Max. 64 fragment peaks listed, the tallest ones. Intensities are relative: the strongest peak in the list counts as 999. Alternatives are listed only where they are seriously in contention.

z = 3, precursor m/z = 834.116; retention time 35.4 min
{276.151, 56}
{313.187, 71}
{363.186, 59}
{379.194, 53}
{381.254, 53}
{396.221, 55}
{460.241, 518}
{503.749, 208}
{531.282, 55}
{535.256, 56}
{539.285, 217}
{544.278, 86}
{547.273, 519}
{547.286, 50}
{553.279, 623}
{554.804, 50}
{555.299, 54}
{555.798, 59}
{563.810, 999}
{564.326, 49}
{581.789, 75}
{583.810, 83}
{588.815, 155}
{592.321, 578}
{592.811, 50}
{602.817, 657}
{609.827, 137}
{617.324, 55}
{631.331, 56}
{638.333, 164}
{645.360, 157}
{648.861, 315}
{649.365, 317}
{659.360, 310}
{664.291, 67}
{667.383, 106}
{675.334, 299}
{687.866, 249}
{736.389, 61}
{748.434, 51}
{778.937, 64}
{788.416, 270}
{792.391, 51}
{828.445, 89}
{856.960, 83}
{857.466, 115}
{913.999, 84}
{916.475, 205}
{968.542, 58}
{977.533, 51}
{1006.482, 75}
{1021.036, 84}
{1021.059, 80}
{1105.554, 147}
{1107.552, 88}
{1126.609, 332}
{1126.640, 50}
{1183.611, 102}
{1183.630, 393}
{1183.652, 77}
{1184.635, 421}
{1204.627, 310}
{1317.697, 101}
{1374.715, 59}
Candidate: VGSYQEKVDVVLGPIQLQSPSKE (99%)
Theoretical neutral mass: 2499.3221 Da
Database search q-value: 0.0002
Source protein: Scavenger receptor cysteine-rich domain-containing protein DMBT1 (Dmbt1, Q60997)
Residues: 2004-2026
Observed mass: 2499.326 Da
Peak labels:
m/z 563.810: y10^2+
m/z 602.817: b11^2+
m/z 553.279: b10^2+
m/z 592.321: y11^2+
m/z 547.273: y5
m/z 460.241: y4
m/z 1184.635: y11 13C
m/z 1183.630: y11
m/z 1126.609: y10
m/z 649.365: y12^2+ 13C
m/z 648.861: y12^2+
m/z 1204.627: b11
m/z 659.360: b12^2+
m/z 675.334: y6
m/z 788.416: y7
m/z 687.866: b13^2+
m/z 503.749: b9^2+
m/z 916.475: y8
m/z 1105.554: b10
m/z 857.466: b16^2+ 13C
m/z 1317.697: b12
m/z 828.445: p-NH3^3+
m/z 544.278: b10-H2O^2+
m/z 583.810: y11-NH3^2+
m/z 856.960: b16^2+
m/z 1021.059: b19^2+
m/z 1006.482: b9
m/z 313.187: internal-PSK
m/z 664.291: b6
m/z 736.389: b14^2+
m/z 1374.715: b13
m/z 363.186: y3
m/z 555.798: y10-NH3^2+ 13C
m/z 968.542: b18-H2O^2+
m/z 276.151: y2
m/z 535.256: b5
m/z 555.299: y10-NH3^2+
m/z 977.533: b18^2+
m/z 792.391: b7
m/z 554.804: y10-H2O^2+

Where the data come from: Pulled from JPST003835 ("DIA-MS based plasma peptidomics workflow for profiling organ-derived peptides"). Species: Mus musculus. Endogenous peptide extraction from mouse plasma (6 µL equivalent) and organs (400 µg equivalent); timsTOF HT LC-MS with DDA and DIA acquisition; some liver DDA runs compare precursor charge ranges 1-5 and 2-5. The sample: material: pancreas; extract: endogenous peptide extract. The experiment did not involve protease digestion of the sample. Instrument of acquisition: timsTOF HT.